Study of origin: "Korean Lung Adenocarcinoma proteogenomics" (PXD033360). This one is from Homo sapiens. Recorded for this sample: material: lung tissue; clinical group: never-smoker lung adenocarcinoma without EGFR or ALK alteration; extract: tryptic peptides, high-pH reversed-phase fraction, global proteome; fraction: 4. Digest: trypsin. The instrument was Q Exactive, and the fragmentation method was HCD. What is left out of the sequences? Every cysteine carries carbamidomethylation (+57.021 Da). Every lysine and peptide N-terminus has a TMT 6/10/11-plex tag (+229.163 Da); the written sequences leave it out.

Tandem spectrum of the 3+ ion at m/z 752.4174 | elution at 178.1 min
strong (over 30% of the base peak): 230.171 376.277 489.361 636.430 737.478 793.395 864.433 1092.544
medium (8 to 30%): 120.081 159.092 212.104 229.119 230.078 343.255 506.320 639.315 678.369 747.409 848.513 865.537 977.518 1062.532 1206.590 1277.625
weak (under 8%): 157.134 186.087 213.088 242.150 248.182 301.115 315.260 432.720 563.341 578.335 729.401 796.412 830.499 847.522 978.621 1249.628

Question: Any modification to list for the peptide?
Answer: No, there is none to report.

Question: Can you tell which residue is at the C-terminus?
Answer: K (lysine).

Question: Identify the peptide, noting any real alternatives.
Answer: LYGDDALDNALQTFIK, probability 0.99

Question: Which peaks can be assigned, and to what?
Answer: {"Imm-F": 120.081, "int. NA": 186.087, "int. LD": 229.119, "int. DN": 230.078, "cleaved tag": 230.171, "int. LQ": 242.150, "int. DNA": 301.115, "a1": 315.260, "b1": 343.255, "y1": 376.277, "y2": 489.361, "b2": 506.320, "b3": 563.341, "y3": 636.430, "b4": 678.369, "y4": 737.478, "b5": 793.395, "y5-H2O": 847.522, "y5-NH3": 848.513, "b6": 864.433, "y5": 865.537, "b7": 977.518, "y6": 978.621, "b8": 1092.544, "b9": 1206.590, "a10": 1249.628, "b10": 1277.625}